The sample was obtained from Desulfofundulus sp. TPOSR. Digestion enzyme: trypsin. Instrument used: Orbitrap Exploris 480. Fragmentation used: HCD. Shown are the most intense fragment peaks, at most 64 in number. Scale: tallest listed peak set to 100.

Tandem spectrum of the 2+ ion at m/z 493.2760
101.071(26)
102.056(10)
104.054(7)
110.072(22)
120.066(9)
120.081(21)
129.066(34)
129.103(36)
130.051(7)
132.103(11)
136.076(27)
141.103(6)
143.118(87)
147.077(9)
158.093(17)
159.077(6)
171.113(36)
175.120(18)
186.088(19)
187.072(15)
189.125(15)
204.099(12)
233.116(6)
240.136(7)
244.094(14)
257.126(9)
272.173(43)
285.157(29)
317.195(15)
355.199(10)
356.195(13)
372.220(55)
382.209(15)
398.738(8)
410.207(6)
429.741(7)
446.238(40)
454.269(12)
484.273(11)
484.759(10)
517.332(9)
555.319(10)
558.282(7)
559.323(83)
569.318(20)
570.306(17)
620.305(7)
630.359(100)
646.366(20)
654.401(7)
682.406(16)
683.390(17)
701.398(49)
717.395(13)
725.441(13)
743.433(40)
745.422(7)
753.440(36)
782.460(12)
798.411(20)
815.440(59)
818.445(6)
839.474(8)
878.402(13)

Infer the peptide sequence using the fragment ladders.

The precursor's neutral mass is 984.537 Da, given m/z 493.2760 and charge 2+.

The y series is read from the C-terminus and starts from water plus a proton (19.018):
y1 175.120: +156.102 = R
y3 317.195: +142.075 = maybe A + A
y4 446.238: +129.043 = E
y5 559.323: +113.085 = L/I
y6 630.359: +71.036 = A
y7 701.398: +71.039 = A
y8 815.440: +114.042 = N
MH+ minus the last y ion: 170.10 = a gap that fits A + V, or G + L/I (order open)

Series: b; read from: N-terminus; start: a proton (1.007):
b2 171.113: +170.106 = a gap that fits A + V, or G + L/I (order open)
b3 285.157: +114.044 = N
b4 356.195: +71.038 = A

Result: <gap 170.106>NAALE<gap 142.075>R, incomplete where a mass is shown. L is written for L/I.

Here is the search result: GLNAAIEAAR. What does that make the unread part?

170.106 = GL (calculated 170.106)
142.075 = AA (calculated 142.074)
Calculated mass 984.535 Da; observed 984.537 Da.

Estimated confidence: 99%
What each peak is:
  175.120 y1
  317.195 y3
  446.238 y4
  559.323 y5
  630.359 y6
  701.398 y7
  815.440 y8
  171.113 b2
  285.157 b3
  356.195 b4
  158.093 y1-NH3
  683.390 y7-H2O
  798.411 y8-NH3
  410.207 b5-NH3
  143.118 a2
  484.273 parent-H2O²⁺
  484.759 parent-NH3²⁺
  186.088 internal-NA
  257.126 internal-NAA
  102.056 Imm-E